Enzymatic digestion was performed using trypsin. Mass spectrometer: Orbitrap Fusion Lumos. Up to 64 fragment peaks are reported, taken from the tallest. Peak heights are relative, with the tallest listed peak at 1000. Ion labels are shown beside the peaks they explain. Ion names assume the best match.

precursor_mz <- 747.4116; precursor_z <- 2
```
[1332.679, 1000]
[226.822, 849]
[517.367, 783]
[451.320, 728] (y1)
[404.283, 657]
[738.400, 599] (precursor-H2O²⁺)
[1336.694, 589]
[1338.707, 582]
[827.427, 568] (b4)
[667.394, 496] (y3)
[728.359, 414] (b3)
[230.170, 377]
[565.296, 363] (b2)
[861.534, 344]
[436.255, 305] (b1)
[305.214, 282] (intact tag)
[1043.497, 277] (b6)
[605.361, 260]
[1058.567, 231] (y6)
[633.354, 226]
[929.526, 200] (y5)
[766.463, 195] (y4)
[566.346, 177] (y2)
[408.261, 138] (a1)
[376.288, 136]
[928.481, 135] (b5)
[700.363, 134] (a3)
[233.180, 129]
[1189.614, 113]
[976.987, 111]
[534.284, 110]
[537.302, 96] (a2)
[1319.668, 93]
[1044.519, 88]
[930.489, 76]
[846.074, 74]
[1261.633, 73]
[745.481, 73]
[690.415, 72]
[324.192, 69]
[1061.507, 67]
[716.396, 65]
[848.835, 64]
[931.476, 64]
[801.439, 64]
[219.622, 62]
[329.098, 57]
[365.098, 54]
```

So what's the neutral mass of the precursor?
1492.809 Da [(m/z − 1.00728) × 2].

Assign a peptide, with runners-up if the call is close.
  [TMTpro]-MEYVTDK[TMTpro]	99%

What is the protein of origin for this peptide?
Elongation factor 4 (lepA, P60930), residues 434 to 440.

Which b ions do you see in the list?
b1, b2, b3, b4, b5 and b6.